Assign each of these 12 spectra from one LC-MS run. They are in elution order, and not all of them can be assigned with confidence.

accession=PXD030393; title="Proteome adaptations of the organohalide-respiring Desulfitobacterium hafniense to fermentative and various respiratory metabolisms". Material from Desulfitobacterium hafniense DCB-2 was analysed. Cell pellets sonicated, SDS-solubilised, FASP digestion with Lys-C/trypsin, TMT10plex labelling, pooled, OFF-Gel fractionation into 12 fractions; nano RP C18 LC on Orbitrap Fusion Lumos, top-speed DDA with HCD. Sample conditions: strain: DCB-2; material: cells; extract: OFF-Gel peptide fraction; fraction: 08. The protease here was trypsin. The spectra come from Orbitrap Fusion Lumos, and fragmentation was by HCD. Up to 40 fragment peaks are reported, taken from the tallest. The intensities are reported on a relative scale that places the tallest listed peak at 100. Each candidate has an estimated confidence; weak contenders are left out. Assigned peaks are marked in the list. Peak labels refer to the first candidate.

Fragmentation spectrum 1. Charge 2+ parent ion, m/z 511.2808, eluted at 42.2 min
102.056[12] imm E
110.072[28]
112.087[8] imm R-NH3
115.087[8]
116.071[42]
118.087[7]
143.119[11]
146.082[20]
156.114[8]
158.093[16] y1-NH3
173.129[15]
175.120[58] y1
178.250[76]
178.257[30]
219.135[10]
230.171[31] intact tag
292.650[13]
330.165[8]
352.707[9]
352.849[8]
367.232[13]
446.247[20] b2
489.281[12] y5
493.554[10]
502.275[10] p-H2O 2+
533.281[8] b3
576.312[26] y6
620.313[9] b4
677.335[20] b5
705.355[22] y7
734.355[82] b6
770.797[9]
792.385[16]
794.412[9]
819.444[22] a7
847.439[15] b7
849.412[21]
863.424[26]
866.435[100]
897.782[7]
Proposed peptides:
1) (tmt)-SESSGGLR - 0.99

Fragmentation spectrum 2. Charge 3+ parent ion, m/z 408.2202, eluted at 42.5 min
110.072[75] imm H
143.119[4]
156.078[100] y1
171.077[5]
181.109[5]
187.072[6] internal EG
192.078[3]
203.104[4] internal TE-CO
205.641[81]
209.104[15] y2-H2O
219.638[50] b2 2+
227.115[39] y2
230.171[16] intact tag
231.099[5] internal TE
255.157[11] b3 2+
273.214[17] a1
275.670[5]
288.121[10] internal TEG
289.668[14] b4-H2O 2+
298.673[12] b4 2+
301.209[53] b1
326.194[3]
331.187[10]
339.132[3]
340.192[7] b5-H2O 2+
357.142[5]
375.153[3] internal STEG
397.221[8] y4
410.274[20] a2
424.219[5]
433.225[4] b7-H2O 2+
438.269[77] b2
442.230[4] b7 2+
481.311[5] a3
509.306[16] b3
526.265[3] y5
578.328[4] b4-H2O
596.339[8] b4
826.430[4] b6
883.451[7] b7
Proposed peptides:
1) (tmt)-AHASTEGIAH - 0.99

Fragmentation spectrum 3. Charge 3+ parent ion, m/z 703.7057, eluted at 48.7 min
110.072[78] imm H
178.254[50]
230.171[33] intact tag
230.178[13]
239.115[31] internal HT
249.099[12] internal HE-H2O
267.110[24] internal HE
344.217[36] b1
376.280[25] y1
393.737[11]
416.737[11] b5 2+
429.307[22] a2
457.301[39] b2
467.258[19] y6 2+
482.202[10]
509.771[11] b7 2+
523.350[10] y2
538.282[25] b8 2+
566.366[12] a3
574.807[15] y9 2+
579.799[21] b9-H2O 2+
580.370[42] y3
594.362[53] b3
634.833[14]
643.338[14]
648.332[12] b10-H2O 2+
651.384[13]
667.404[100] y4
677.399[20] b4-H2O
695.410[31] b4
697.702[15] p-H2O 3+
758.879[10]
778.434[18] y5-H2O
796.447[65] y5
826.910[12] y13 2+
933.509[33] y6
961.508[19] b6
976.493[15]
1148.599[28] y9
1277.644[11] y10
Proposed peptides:
1) (tmt)-NIHTHEGGTHESGFK(tmt) - 0.99

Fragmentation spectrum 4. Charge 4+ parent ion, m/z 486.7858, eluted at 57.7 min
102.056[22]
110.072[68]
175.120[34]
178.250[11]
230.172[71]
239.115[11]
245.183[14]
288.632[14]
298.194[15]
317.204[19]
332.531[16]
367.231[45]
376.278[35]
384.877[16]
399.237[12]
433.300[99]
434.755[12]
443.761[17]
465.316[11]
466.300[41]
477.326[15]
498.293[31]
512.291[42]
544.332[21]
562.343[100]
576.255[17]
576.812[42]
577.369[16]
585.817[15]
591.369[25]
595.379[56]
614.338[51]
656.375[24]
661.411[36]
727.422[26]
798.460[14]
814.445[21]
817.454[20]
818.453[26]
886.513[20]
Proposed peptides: unidentified

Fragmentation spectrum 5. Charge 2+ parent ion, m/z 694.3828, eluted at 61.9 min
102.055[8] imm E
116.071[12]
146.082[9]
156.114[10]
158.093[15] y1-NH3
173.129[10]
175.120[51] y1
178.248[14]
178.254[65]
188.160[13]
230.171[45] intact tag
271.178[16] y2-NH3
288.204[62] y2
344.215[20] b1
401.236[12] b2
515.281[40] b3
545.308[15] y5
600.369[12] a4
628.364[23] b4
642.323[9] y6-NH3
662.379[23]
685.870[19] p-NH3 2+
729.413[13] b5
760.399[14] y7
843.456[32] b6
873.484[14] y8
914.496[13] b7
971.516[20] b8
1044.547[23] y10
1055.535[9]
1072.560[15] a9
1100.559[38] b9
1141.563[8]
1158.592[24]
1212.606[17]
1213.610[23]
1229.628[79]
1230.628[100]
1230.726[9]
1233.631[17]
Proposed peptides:
1) (tmt)-NGNLTNAGELR - 0.99

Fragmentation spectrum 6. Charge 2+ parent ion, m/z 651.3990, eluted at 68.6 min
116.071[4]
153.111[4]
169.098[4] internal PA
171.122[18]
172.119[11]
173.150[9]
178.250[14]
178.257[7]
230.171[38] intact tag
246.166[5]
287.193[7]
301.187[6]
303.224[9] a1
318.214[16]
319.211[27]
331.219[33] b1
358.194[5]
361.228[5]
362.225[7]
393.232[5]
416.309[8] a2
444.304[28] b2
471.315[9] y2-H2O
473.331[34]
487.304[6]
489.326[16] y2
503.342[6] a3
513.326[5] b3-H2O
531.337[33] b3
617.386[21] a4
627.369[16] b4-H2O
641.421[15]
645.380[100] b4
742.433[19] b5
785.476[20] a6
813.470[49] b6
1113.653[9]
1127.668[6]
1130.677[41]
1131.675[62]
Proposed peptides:
1) (tmt)-TLSNPAP(ox)K(tmt) - 0.75

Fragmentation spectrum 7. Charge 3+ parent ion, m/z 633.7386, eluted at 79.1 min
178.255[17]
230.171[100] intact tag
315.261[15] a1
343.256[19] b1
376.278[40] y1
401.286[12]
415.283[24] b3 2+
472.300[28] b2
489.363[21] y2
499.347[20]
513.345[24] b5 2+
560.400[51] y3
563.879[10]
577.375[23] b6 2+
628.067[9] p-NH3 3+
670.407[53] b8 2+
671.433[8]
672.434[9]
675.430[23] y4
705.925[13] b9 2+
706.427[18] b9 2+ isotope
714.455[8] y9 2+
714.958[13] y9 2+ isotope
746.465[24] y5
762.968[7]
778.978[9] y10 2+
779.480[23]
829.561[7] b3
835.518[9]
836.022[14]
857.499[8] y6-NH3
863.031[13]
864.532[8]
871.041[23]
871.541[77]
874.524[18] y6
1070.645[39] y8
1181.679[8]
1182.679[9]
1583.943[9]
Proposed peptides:
1) (tmt)-IQ(deam)K(tmt)PVQADALK(tmt) - 0.99

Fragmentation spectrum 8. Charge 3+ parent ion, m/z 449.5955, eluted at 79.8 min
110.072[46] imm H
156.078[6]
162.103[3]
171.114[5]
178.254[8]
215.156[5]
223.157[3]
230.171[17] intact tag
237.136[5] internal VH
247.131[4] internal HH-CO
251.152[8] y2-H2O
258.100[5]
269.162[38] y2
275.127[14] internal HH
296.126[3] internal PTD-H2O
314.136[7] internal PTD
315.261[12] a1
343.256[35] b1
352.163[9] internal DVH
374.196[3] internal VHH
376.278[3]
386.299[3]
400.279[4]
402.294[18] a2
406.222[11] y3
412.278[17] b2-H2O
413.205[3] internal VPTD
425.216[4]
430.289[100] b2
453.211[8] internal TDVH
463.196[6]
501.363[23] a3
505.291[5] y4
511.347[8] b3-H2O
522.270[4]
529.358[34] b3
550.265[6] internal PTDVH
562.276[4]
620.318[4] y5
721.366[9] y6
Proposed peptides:
1) (tmt)-LSVPTDVHHL - 0.99

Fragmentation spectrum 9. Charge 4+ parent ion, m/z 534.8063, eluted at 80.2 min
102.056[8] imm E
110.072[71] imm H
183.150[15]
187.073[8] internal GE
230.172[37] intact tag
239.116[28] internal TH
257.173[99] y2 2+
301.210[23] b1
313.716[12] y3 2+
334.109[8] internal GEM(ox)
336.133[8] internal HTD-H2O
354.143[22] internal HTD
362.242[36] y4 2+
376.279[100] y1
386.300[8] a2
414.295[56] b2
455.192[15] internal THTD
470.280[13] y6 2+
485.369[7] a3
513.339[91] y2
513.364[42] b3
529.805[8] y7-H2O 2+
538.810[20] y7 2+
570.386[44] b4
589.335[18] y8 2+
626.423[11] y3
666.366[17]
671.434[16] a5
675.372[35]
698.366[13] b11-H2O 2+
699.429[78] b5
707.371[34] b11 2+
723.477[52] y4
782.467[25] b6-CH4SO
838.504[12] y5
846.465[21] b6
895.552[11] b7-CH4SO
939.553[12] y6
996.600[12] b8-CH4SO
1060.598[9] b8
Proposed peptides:
1) (tmt)-ALVGEM(ox)LTHTDPLHK(tmt) - 0.99

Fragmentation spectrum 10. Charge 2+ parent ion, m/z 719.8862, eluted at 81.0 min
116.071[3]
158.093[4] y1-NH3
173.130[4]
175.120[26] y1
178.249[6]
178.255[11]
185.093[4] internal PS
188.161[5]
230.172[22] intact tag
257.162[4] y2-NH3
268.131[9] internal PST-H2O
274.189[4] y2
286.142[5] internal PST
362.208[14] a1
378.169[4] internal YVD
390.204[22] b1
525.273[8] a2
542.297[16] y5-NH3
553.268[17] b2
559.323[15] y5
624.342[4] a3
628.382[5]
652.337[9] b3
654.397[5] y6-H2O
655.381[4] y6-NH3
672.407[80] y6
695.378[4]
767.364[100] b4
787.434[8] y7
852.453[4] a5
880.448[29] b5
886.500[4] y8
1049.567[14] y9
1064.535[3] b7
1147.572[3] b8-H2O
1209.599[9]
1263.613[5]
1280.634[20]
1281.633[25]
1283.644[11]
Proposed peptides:
1) (tmt)-C(cam)YVDIPSTVR - 0.99

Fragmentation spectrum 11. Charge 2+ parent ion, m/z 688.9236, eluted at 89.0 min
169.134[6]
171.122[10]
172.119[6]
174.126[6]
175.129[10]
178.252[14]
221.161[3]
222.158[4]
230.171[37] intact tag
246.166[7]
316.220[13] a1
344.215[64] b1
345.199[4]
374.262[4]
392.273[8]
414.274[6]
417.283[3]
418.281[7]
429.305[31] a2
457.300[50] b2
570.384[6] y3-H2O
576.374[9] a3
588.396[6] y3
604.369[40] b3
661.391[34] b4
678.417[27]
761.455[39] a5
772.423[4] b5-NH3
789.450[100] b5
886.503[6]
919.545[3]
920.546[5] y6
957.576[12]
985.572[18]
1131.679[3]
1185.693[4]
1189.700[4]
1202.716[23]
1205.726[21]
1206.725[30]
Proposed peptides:
1) (tmt)-NIFGQP(ox)VK(tmt) - 0.50

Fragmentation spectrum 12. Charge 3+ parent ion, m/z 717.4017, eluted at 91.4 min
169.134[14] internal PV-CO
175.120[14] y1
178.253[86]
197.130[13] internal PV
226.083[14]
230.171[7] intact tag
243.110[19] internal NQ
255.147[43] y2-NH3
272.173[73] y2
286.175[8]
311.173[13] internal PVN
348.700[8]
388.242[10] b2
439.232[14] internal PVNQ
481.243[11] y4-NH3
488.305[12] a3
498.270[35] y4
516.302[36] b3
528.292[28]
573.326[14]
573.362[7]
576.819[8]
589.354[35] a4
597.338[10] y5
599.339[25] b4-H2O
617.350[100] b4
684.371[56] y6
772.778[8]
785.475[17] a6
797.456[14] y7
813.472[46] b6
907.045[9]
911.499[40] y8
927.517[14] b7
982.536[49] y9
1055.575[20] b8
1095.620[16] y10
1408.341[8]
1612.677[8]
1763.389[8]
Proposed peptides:
1) (tmt)-GTQTPVNQLANISVPEPR - 0.99